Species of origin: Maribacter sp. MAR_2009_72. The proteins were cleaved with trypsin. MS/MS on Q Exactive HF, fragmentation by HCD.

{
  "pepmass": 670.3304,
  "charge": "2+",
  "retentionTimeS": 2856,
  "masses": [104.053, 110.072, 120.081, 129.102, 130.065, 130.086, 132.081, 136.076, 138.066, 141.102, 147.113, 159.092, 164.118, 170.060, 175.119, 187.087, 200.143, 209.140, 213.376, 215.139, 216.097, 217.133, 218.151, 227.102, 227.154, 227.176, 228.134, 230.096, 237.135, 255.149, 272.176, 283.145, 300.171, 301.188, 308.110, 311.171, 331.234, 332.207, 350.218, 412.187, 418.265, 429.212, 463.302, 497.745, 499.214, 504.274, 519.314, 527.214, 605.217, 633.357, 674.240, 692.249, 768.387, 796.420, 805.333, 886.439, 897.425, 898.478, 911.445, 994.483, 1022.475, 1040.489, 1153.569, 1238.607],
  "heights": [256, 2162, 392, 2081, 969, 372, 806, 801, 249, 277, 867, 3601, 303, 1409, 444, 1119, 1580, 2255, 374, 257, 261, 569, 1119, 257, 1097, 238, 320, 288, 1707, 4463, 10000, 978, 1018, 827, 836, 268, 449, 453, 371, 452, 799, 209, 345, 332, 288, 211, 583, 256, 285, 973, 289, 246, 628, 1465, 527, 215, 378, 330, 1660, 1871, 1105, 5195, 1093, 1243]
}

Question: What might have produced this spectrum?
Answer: WIEDYNTSIAK (0.99)

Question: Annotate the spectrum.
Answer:
ion	m/z
y1	147.113
y2	218.151
y3	331.234
y4	418.265
y5	519.314
y6	633.357
y7	796.420
y8	911.445
y9	1040.489
y10	1153.569
b2	300.171
b3	429.212
y1-H2O	129.102
y1-NH3	130.086
y9-H2O	1022.475
a2	272.176
NT internal	216.097
Y immonium	136.076
W immonium	159.092